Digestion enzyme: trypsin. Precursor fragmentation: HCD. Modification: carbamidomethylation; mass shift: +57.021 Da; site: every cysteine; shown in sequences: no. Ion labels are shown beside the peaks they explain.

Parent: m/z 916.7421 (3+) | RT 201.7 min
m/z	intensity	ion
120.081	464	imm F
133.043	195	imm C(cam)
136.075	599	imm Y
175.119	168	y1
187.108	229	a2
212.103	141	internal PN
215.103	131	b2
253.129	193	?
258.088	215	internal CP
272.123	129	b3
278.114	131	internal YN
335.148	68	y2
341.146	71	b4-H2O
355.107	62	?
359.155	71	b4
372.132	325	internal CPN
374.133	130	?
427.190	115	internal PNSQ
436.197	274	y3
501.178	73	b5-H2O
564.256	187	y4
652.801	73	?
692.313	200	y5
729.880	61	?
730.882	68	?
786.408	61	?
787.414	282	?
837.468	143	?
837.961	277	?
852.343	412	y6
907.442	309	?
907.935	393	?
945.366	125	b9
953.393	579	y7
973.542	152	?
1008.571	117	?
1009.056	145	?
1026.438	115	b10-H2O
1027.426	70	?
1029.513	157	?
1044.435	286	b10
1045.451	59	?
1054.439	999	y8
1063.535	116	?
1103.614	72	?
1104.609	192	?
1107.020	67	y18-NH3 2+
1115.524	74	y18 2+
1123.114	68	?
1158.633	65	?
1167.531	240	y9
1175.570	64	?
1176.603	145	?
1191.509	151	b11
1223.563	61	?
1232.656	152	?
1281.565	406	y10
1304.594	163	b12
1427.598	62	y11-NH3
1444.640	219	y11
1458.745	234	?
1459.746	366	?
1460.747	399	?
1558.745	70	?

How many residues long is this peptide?
Residues: 23.

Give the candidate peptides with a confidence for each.
DVGSCPNSQVFLYNLTTCQQTCR
Estimated probability: 99%

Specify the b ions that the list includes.
b2, b3, b4, b9, b10, b11 and b12.

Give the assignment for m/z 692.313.
At m/z 692.313 the ion is y5, which denotes the last 5 residues (QQTCR), charge 1+.

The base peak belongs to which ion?
At m/z 1054.439: y8, corresponding to the last 8 residues (TTCQQTCR), charge 1+.

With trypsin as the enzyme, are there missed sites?
None present.